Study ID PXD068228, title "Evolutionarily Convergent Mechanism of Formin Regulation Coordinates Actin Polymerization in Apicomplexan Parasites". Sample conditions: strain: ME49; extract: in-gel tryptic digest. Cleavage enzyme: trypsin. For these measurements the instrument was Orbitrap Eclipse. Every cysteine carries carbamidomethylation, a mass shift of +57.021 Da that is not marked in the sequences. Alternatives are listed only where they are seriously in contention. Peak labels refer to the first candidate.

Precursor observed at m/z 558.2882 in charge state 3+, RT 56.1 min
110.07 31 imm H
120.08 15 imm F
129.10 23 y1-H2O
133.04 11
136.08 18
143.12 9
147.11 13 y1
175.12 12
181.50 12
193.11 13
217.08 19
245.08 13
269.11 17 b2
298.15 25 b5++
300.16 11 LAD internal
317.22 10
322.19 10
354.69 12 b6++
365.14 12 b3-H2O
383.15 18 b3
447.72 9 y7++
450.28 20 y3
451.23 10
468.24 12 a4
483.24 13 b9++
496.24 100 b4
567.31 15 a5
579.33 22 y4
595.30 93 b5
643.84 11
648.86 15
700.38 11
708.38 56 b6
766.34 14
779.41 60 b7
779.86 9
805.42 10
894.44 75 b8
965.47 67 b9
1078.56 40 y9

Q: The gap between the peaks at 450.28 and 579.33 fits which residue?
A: A gap of 129.05 fits glutamate (E), residue mass 129.04.

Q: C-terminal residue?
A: That is lysine (K).

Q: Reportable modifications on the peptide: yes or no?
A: No.

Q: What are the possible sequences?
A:
#1 HMNIVLADAEEFRK (99%)

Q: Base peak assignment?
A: m/z 496.24 = b4; the first 4 residues (HMNI), charge 1+.

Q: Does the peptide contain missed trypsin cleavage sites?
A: Yes; the enzyme missed 1, after R13.